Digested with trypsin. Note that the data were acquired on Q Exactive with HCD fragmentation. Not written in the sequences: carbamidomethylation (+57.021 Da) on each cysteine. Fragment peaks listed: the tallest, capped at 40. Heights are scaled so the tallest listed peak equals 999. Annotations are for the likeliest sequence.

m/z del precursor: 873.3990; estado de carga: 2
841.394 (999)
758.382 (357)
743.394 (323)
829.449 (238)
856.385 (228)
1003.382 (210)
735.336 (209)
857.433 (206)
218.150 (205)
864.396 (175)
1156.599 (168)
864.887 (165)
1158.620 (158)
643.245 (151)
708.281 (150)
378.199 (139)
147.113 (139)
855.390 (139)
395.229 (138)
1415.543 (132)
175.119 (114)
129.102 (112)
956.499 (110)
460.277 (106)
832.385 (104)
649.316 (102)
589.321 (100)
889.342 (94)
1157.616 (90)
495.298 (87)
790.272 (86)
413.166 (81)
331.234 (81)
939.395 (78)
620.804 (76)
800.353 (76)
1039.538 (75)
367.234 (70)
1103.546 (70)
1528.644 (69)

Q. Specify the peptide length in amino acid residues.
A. It has 16 residues.

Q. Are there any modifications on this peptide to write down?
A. Yes. Modification list: oxidation on M7.

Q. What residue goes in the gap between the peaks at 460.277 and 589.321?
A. Taking the difference yields 129.044, in agreement with glutamate (E), residue mass 129.043.

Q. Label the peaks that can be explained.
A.
mz,ion
147.113,y1 +K
218.150,y2 +A
331.234,y3 +I
460.277,y4 +E
589.321,y5 +E
743.394,y7 +PG
857.433,y8 +N
956.499,y9 +V
1103.546,y10 +M[Oxidation]
620.804,y11²⁺ +H
649.316,y12²⁺ +G
735.336,y14²⁺ +GD
643.245,b6
790.272,b7 +M[Oxidation]
889.342,b8 +V
1003.382,b9 +N
1415.543,b13
708.281,b13²⁺
1528.644,b14 +I
800.353,b15²⁺ +A
129.102,y1-H2O
1039.538,y10-CH4SO
939.395,b9-CH4SO
841.394,p-CH4SO²⁺
864.396,p-H2O²⁺
864.887,p-NH3²⁺
413.166,internal PGEE

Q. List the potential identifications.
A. FEGDGHM[Oxidation]VNPGEEIAK, probability 0.90

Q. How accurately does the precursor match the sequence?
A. Computed m/z 873.3936, giving +6.2 ppm error.

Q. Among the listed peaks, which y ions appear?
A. y1, y2, y3, y4, y5, y7, y8, y9, y10, y11, y12 and y14.